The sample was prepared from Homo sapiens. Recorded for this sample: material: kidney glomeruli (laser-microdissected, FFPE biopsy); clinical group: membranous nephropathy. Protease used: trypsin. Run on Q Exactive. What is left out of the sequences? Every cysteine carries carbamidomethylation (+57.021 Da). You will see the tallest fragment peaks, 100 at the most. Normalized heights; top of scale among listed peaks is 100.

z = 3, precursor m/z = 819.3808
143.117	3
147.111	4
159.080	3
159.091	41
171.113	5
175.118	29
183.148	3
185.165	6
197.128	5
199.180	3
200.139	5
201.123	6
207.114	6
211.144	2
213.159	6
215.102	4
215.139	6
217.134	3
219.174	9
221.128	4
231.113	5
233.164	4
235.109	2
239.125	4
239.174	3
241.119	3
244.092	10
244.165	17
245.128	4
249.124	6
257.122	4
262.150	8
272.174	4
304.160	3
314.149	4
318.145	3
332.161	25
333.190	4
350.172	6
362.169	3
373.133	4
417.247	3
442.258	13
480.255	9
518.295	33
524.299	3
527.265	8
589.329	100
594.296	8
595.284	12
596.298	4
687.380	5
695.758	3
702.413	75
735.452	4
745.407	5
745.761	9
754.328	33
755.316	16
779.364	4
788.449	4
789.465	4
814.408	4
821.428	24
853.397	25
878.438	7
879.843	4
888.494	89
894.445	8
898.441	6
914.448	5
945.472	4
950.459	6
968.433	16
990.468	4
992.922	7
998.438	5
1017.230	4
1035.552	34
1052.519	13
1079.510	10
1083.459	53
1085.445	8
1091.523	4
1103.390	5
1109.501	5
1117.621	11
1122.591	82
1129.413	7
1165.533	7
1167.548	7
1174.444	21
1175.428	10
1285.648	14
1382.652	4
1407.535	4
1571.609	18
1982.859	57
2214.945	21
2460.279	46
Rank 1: RGTCNYYANAYSFWLATIER
Confidence: good
Mods: only the fixed ones
Theoretical neutral mass: 2455.1379 Da
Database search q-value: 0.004
Protein: Collagen alpha-1(IV) chain (COL4A1, P02462)
Measured neutral mass: 2455.121 Da
Termini: one end was not made by the enzyme
Residues the ladder does not order: R1-A10
Peaks accounted for:
159.091: immonium W
175.118: y1
257.122: internal-ANA
304.160: y2
417.247: y3
518.295: y4
589.329: y5
702.413: y6
888.494: y7
1035.552: y8
1122.591: y9
1285.648: y10